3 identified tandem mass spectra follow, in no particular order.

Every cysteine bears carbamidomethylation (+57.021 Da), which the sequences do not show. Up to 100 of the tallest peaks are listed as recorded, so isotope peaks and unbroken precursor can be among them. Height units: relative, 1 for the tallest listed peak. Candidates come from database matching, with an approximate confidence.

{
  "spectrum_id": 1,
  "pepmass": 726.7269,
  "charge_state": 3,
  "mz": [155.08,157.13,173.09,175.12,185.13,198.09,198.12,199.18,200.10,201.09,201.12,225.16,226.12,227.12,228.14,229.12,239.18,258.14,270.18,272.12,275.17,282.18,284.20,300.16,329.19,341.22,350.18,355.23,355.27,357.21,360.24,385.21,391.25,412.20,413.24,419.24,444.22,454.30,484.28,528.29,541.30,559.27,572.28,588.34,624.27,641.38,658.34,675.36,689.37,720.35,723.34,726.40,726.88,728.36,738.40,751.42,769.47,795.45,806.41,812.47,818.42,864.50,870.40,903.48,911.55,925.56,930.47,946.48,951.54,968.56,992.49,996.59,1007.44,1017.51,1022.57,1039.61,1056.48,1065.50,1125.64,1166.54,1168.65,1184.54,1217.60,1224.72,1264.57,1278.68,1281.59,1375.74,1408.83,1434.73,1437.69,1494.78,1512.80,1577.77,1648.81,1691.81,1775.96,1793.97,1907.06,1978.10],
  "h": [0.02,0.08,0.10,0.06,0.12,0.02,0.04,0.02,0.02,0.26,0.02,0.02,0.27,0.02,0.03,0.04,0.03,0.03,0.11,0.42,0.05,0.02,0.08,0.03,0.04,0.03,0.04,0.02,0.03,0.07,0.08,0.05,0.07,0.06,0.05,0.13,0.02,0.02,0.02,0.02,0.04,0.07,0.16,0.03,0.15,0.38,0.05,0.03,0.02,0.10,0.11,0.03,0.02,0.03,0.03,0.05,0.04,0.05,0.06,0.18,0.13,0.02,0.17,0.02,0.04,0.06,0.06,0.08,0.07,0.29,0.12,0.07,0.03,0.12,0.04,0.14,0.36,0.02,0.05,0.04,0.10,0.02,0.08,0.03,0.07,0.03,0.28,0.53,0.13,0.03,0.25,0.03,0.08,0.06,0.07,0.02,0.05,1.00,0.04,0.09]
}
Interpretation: AEAIPALHPGQSAAIYLDGKR
Reliability: high
Modified residues: none
Formula: C97H156N28O29
Precursor error: -0.2 ppm
Intensity explained: 34%
Fragment assignments: 175.12 y1, 360.24 y3, 588.34 y5, 751.42 y6, 864.50 y7, 1278.68 y12, 1375.74 y13, 1512.80 y14, 1793.97 y17, 1907.06 y18, 1978.10 y19, 201.09 b2, 272.12 b3, 385.21 b4, 1494.78 y14-H2O, 1775.96 y17-H2O, 173.09 a2, 357.21 a4, 282.18 internal-AIP, 419.24 internal-PALH

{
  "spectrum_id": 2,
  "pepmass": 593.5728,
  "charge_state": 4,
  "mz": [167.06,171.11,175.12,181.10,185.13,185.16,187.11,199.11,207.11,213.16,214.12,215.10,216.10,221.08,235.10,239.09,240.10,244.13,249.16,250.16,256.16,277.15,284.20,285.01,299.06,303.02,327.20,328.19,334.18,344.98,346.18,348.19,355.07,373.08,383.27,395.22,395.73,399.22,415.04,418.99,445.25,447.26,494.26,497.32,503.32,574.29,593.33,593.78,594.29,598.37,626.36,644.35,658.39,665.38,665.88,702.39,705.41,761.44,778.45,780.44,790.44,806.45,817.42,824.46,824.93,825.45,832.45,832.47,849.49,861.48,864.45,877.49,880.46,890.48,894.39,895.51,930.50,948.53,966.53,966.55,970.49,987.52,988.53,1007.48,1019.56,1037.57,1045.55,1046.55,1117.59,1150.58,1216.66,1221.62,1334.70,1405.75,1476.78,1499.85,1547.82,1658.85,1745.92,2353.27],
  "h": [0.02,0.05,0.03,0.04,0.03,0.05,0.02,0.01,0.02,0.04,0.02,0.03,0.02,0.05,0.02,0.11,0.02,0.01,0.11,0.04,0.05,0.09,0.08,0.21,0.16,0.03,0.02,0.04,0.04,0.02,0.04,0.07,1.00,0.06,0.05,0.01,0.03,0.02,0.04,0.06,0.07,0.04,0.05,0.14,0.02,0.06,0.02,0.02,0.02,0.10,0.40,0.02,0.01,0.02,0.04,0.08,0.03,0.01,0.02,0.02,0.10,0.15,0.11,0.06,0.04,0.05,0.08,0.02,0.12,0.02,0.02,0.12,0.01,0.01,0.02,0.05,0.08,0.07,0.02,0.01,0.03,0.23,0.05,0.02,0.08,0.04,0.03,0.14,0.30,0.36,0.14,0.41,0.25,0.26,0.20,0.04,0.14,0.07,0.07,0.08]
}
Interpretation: RIINEPTAAALAYGLDKEVGNR
Reliability: high
Modified residues: none
Formula: C103H171N31O33
Precursor error: -1.5 ppm
Intensity explained: 53%
Fragment assignments: 175.12 y1, 346.18 y3, 445.25 y4, 574.29 y5, 702.39 y6, 817.42 y7, 930.50 y8, 987.52 y9, 494.26 y9^2, 1150.58 y10, 1221.62 y11, 1334.70 y12, 1405.75 y13, 1476.78 y14, 1547.82 y15, 824.93 y16^2, 1745.92 y17, 383.27 b3, 497.32 b4, 249.16 b4^2, 626.36 b5, 824.46 b7, 966.53 b9, 1037.57 b10, 970.49 y9-NH3, 864.45 y17-H2O^2, 705.41 b6-H2O, 806.45 b7-H2O, 877.49 b8-H2O, 948.53 b9-H2O, 1019.56 b10-H2O, 890.48 b17-H2O^2, 598.37 a5, 171.11 internal-GL, 181.10 internal-PT-H2O, 185.13 internal-AL, 199.11 internal-PT, 214.12 internal-AAA, 244.13 internal-DK, 256.16 internal-AAL, 327.20 internal-AAAL, 334.18 internal-YGL, 348.19 internal-LAY, 988.53 y9 13C

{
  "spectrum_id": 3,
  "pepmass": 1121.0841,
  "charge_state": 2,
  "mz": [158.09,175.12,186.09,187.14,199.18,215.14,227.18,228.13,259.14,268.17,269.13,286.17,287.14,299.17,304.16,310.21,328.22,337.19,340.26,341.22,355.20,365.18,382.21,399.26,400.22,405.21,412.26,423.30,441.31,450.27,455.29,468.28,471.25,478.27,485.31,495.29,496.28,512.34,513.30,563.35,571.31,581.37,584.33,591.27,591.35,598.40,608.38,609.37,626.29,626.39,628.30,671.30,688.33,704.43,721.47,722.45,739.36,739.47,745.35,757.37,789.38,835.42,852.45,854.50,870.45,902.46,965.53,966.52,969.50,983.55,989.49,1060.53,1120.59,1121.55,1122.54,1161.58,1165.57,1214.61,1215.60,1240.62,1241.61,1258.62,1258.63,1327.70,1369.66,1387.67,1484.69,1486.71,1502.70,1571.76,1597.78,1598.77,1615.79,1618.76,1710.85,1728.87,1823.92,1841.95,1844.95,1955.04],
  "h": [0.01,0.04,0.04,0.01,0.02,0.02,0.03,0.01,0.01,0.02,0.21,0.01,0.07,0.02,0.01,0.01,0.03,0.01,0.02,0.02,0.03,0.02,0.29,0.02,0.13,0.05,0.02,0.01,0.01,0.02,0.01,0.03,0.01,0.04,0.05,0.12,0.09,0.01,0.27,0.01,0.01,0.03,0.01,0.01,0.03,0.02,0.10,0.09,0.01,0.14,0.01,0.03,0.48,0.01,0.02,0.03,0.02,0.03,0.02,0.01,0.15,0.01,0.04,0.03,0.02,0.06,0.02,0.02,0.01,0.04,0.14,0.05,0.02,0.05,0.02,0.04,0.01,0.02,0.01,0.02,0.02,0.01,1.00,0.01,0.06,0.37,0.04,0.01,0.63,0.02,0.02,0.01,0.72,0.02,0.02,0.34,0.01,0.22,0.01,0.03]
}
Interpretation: NATILILDEPTASLTPGETER
Reliability: high
Modified residues: none
Formula: C96H161N25O36
Precursor error: +0.0 ppm
Intensity explained: 88%
Fragment assignments: 175.12 y1, 304.16 y2, 405.21 y3, 591.27 y5, 688.33 y6, 789.38 y7, 902.46 y8, 989.49 y9, 1060.53 y10, 1161.58 y11, 1258.63 y12, 1387.67 y13, 1502.70 y14, 1615.79 y15, 1728.87 y16, 1841.95 y17, 1955.04 y18, 186.09 b2, 287.14 b3, 400.22 b4, 513.30 b5, 626.39 b6, 739.47 b7, 854.50 b8, 983.55 b9, 671.30 y6-NH3, 1240.62 y12-H2O, 1241.61 y12-NH3, 1369.66 y13-H2O, 1484.69 y14-H2O, 1597.78 y15-H2O, 1598.77 y15-NH3, 1710.85 y16-H2O, 269.13 b3-H2O, 382.21 b4-H2O, 495.29 b5-H2O, 496.28 b5-NH3, 608.38 b6-H2O, 721.47 b7-H2O, 965.53 b9-H2O, 966.52 b9-NH3, 158.09 a2, 259.14 a3, 485.31 a5, 598.40 a6, 187.14 internal-TI-CO, 199.18 internal-IL-CO, 215.14 internal-TI, 227.18 internal-IL, 310.21 internal-TIL-H2O, 328.22 internal-TIL, 340.26 internal-ILI, 399.26 internal-ATIL, 441.31 internal-TILI, 455.29 internal-LILD, 471.25 internal-ILDE, 571.31 internal-PTASLT

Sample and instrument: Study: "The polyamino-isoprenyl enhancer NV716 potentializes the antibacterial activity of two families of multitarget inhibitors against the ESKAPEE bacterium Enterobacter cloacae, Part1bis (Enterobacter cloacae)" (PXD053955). The biological source of the sample is Enterobacter cloacae. The proteins underwent trypsin digestion. Mass spectrometer used: Q Exactive Plus. Peaks come from MaxQuant's processed lists, in which most multiply charged fragments are given as 1+.